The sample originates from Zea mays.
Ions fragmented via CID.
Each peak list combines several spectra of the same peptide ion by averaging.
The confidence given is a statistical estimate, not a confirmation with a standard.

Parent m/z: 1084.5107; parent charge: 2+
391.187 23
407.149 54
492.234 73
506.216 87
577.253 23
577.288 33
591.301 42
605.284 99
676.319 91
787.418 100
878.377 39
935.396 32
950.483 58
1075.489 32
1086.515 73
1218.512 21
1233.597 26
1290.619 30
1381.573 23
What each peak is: 391.187: y3 | 492.234: y4 | 591.301: y5 | 787.418: y7 | 950.483: y8 | 1233.597: y11 | 1290.619: y12 | 407.149: b4 | 506.216: b5 | 605.284: b6 | 676.319: b7 | 878.377: b9 | 935.396: b10 | 1218.512: b13 | 1381.573: b14 | 577.288: a6 | 1075.489: precursor-H2O^2
Best match: DGYAVVASDGPGEYPVVTESR [very high]
Modified residues: none | Chemical formula: C94H142N24O35 | Theoretical neutral mass: 2167.0069 Da | Order taken from the database: D1-A4, S8-D9, P11-E13, P15-V16, E19-R21